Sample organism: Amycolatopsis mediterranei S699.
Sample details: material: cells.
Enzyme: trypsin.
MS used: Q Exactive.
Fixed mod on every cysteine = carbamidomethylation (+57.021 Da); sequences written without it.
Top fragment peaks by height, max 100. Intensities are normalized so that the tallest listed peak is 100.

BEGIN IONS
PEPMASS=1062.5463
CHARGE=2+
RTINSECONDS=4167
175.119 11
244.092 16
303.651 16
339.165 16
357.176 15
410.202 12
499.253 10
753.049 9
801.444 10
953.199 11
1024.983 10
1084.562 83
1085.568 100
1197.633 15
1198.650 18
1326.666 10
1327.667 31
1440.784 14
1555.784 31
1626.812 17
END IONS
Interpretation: ENLAAADLELPADVLADLDR
Match probability: 90%
Molecular formula: C91H150N24O34; Calculated mass: 2123.0746 Da; Mass error: +1.6 ppm; Backbone bonds with an ion: 7 of 19; Protein: Oxidoreductase (RAM_41750, A0A9R0P5V8); Residues: 266-285; Taxon: Amycolatopsis mediterranei; Observed mass: 2123.078 Da; Residues whose order the peaks leave open: E1-N2, A6-E9, P11-D13, V14-D19
Assigned peaks:
175.12 → y1
244.09 → b2
339.17 → b3-H2O
357.18 → b3
410.20 → b4-H2O
499.25 → b5
801.44 → y7
1084.56 → y10
1085.57 → y10 isotope
1197.63 → y11